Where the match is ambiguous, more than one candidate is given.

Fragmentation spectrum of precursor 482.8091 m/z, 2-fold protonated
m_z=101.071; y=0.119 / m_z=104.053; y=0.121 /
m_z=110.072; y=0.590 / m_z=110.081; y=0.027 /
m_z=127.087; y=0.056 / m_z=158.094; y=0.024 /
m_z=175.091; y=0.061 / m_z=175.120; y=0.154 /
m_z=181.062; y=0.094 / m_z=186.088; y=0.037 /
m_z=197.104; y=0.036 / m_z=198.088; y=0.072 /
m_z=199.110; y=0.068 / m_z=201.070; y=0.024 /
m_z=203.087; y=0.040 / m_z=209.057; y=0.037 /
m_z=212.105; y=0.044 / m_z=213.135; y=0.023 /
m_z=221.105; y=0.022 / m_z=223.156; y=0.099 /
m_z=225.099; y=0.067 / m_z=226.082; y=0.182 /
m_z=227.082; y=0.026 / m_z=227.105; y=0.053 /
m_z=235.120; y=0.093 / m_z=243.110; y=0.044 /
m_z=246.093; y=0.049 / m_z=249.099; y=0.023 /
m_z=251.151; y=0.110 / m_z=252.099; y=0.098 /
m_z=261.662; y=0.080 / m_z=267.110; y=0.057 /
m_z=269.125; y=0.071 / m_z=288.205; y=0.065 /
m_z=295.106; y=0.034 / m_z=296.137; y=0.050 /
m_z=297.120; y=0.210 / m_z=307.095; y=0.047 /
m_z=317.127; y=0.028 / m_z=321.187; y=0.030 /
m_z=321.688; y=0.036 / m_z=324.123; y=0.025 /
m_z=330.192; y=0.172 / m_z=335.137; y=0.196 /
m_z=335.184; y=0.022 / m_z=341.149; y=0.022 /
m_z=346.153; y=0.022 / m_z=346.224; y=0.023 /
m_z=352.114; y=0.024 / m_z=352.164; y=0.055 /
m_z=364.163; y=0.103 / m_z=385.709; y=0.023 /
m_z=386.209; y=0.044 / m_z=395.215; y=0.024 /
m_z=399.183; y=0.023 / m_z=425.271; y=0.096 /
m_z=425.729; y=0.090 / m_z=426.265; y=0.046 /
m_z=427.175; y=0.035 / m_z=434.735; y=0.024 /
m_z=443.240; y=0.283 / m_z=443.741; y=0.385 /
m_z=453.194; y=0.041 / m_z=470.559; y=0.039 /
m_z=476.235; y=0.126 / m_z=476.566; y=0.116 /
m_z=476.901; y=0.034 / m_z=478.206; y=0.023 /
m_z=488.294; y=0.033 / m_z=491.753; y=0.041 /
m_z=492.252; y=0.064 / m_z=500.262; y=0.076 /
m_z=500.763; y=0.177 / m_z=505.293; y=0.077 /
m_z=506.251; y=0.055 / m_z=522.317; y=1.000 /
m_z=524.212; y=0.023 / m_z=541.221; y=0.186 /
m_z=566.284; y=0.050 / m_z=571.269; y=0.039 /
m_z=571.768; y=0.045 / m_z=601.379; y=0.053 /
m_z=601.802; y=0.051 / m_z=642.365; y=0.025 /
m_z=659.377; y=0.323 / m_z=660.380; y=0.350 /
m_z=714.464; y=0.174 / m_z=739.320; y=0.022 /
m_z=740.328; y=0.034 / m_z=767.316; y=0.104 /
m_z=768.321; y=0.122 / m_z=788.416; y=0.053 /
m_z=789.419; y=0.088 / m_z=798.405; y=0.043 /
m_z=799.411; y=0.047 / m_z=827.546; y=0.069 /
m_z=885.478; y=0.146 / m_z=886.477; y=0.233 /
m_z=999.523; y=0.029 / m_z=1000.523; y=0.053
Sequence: HLLLAGGKR 0.90
Precursor error: +6.1 ppm; Share of listed intensity explained: 14%; Cleavages seen: 5 of 8; Neutral mass: 963.604 Da; Residues whose order the peaks leave open: A5-K8
Fragment ions: {"y1+": 175.12, "y5+": 488.29, "y6+": 601.38, "y7+": 714.46, "y8+": 827.55, "b2+": 251.15, "y1-NH3+": 158.09, "b3-H2O+": 346.22, "a2+": 223.16, "immonium H": 110.07}

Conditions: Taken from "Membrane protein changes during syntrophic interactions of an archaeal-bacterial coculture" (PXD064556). Species in the dataset: Nitratidesulfovibrio vulgaris str. Hildenborough and Methanococcus maripaludis S2. The sample: material: whole cells; medium: CCMA medium, anaerobic, 37 °C; time: stationary phase. The sample was digested using trypsin. Peptides were fragmented with HCD and the spectra were recorded on Orbitrap Exploris 480.